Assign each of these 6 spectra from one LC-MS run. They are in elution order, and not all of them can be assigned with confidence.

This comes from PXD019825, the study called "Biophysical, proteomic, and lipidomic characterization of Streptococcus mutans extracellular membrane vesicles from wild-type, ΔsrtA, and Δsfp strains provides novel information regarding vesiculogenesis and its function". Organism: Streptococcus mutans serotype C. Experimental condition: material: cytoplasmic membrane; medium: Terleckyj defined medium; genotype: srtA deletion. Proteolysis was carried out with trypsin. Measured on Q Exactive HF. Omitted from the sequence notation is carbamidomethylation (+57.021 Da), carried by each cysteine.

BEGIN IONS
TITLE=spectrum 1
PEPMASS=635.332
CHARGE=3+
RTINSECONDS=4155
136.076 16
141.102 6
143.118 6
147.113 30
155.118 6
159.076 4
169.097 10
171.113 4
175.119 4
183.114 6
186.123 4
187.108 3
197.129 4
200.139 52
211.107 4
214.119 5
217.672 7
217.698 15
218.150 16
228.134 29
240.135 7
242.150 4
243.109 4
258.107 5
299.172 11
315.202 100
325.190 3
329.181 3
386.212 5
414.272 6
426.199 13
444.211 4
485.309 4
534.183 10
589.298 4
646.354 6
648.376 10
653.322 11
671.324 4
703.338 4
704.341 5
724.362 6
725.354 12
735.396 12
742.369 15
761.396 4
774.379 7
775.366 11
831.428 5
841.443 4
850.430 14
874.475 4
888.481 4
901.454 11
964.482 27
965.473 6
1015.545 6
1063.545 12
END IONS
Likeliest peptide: NLASVDAAVVNN[+0.9840]SYAVPAK, fairly confident
Molecular formula: C83H134N22O29
Bond coverage: 13 of 18
Labelled peaks:
m/z 315.202: y_3
m/z 200.139: a_2
m/z 147.113: y_1
m/z 228.134: b_2
m/z 964.482: y_9
m/z 218.150: y_2
m/z 136.076: imm. Y
m/z 742.369: b_8
m/z 850.430: y_8
m/z 735.396: y_7
m/z 725.354: b_8-NH3
m/z 1063.545: y_10
m/z 653.322: b_7-H2O
m/z 299.172: b_3
m/z 169.097: int PA
m/z 648.376: y_6
m/z 143.118: int AV-CO
m/z 724.362: b_8-H2O
m/z 414.272: y_4
m/z 141.102: int PA-CO
m/z 258.107: int DAA
m/z 214.119: int VN
m/z 171.113: int AV
m/z 197.129: int VP
m/z 242.150: int AAV
m/z 186.123: int VN-CO
m/z 211.107: b_2-NH3
m/z 485.309: y_5
m/z 841.443: b_9
m/z 159.076: int AS
m/z 187.108: int SV

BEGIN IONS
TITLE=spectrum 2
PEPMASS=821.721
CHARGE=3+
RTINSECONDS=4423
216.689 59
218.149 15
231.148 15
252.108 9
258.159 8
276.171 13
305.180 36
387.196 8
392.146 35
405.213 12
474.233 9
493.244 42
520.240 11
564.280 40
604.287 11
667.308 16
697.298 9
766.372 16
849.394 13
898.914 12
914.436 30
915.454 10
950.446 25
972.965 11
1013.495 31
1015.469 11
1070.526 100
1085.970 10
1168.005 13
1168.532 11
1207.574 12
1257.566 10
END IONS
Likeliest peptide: KFEDFVFNDNHGVN[-17.0265]GPVAGMSAK, leaning
Labelled peaks:
m/z 1070.526: y_12
m/z 493.244: y_5
m/z 564.280: y_6
m/z 305.180: y_3
m/z 392.146: int FED
m/z 1013.495: y_11
m/z 914.436: y_10
m/z 950.446: b_17^2
m/z 667.308: b_5
m/z 766.372: b_6
m/z 218.149: y_2
m/z 1168.005: y_22^2
m/z 849.394: y_17^2
m/z 276.171: b_2
m/z 898.914: y_18^2
m/z 405.213: b_3
m/z 1207.574: y_13
m/z 520.240: b_4
m/z 604.287: y_13^2
m/z 1085.970: y_21-NH3^2
m/z 252.108: b_4-NH3^2
m/z 387.196: b_3-H2O
m/z 258.159: b_2-H2O

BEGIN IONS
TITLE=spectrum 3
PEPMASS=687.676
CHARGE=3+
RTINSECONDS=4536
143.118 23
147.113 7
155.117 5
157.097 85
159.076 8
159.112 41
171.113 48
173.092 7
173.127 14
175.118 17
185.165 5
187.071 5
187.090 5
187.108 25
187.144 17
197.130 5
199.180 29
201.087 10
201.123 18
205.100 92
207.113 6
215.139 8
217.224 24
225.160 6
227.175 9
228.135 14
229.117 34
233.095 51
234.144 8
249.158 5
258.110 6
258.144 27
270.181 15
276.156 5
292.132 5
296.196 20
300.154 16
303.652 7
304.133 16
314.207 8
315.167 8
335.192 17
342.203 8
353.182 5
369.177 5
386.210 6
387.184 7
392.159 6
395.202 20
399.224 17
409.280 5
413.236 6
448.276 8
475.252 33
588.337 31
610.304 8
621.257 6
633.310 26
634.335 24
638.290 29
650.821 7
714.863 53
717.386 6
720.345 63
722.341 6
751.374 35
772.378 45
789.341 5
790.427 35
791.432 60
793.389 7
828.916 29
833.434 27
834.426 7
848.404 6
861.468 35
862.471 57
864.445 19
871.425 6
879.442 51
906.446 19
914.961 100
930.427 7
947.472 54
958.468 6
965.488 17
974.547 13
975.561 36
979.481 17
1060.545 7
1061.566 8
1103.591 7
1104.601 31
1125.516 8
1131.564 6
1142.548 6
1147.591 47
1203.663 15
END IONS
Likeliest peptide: no reliable match

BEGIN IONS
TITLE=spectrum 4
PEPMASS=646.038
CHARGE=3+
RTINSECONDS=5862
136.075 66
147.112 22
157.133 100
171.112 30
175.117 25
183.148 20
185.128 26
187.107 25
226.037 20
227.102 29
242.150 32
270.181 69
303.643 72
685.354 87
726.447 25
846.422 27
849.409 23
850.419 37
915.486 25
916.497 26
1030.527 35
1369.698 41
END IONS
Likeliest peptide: AIGLVIPELN[+0.9840]GKLDGAAQR, leaning; or AIGLVIPELNGKLDGAAQ[+0.9840]R, doubtful
Labelled peaks, taking the likeliest candidate:
m/z 157.133: a_2
m/z 685.354: y_13^2
m/z 270.181: int GLV
m/z 1369.698: y_13
m/z 1030.527: y_10
m/z 242.150: b_3
m/z 171.112: int IG
m/z 227.102: int PE
m/z 185.128: b_2
m/z 916.497: y_9 iso1
m/z 175.117: y_1
m/z 915.486: y_9

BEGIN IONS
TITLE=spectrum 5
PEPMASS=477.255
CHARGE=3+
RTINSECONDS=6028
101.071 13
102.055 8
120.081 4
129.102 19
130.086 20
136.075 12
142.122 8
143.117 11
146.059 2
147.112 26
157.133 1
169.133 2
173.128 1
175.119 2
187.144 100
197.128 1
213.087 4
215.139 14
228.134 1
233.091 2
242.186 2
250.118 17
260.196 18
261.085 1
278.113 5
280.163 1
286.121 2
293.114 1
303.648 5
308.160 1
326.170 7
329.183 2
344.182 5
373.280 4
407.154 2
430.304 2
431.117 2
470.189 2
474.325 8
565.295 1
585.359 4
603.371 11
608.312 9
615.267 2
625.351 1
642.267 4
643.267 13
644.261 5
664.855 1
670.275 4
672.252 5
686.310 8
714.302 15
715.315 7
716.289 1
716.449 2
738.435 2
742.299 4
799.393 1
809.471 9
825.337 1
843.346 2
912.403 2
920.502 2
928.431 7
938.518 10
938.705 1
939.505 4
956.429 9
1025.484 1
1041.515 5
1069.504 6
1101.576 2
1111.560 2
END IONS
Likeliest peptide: TINYEAIETLLK and a sodium ion in place of a proton (+21.982 Da), position not fixed by the fragments, fairly confident
Labelled peaks:
m/z 187.144: y_3^2
m/z 147.112: y_1
m/z 130.086: y_1-NH3
m/z 129.102: y_1-H2O
m/z 260.196: y_2
m/z 250.118: int NY-CO
m/z 714.302: b_6
m/z 215.139: b_2
m/z 643.267: b_5
m/z 136.075: imm. Y
m/z 603.371: y_5
m/z 938.518: y_8
m/z 956.429: b_8
m/z 608.312: y_10^2
m/z 474.325: y_4
m/z 102.055: imm. E
m/z 686.310: a_6
m/z 326.170: int IET-H2O
m/z 928.431: a_8
m/z 344.182: int IET
m/z 278.113: int NY
m/z 585.359: y_5-H2O
m/z 373.280: y_3
m/z 716.449: y_6
m/z 1101.576: y_9
m/z 329.183: b_3
m/z 242.186: y_2-H2O
m/z 920.502: y_8-H2O
m/z 664.855: y_11^2
m/z 228.134: int IN
m/z 197.128: b_2-H2O

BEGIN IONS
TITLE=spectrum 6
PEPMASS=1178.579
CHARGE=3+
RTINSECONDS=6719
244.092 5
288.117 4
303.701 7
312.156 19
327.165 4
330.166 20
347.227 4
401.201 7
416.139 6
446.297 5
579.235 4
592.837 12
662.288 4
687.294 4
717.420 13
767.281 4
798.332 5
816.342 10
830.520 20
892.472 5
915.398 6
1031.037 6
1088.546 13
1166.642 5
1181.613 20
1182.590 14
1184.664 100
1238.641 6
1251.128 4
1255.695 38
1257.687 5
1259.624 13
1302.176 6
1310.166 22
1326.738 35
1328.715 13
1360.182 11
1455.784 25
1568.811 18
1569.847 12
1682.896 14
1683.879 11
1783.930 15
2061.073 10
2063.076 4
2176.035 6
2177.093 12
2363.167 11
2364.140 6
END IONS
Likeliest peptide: ITDAN[+0.9840]GNEVTGVSVDNYTNLEAAPQEIRDVLSK, leaning; or ITDANGN[+0.9840]EVTGVSVDNYTNLEAAPQEIRDVLSK, doubtful
Labelled peaks, taking the likeliest candidate:
m/z 1184.664: y_10
m/z 1255.695: y_11
m/z 1326.738: y_12
m/z 1455.784: y_13
m/z 1310.166: y_24^2
m/z 330.166: b_3
m/z 1181.613: y_21^2
m/z 830.520: y_7
m/z 312.156: b_3-H2O
m/z 1783.930: y_16
m/z 1682.896: y_15
m/z 1259.624: y_23^2
m/z 1088.546: y_19^2
m/z 717.420: y_6
m/z 592.837: y_10^2
m/z 2061.073: y_18
m/z 816.342: b_8
m/z 401.201: b_4
m/z 915.398: b_9
m/z 1031.037: y_18^2
m/z 416.139: int N[+0.9840]GNE
m/z 1166.642: y_10-H2O
m/z 798.332: b_8-H2O
m/z 244.092: int NE
m/z 892.472: y_16^2
m/z 446.297: y_4
m/z 1251.128: y_23-NH3^2
m/z 687.294: b_7
m/z 347.227: y_3
m/z 288.117: int TDA